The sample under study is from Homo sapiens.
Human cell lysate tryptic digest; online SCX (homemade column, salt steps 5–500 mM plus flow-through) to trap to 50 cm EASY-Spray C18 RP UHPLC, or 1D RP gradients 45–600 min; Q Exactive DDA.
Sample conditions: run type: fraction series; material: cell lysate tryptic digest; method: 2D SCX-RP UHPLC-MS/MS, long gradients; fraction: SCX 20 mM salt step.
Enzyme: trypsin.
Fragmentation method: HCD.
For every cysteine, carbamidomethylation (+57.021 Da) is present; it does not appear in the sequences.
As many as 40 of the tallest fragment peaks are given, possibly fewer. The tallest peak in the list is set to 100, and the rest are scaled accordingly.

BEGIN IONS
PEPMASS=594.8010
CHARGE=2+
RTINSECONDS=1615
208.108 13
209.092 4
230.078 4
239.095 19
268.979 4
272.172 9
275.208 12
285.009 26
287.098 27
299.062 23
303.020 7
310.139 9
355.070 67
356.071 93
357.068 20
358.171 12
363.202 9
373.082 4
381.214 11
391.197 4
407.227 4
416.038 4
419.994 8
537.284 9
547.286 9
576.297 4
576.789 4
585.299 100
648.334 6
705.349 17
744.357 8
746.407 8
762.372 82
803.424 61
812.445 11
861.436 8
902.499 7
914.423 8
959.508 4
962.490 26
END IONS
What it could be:
* QPTVGGTSSTPR via the M+1 peak (70%)
* Q(deam)PTVGGTSSTPR (15%)
Peaks accounted for under the best match: {"y2": 272.172, "y5": 547.286, "y6": 648.334, "y7": 705.349, "y8": 762.372, "y9": 861.436, "y10": 962.490, "y8-18": 744.357, "b2-18": 208.108, "b2-17": 209.092, "b3-17": 310.139, "parent-18(2+)": 585.299}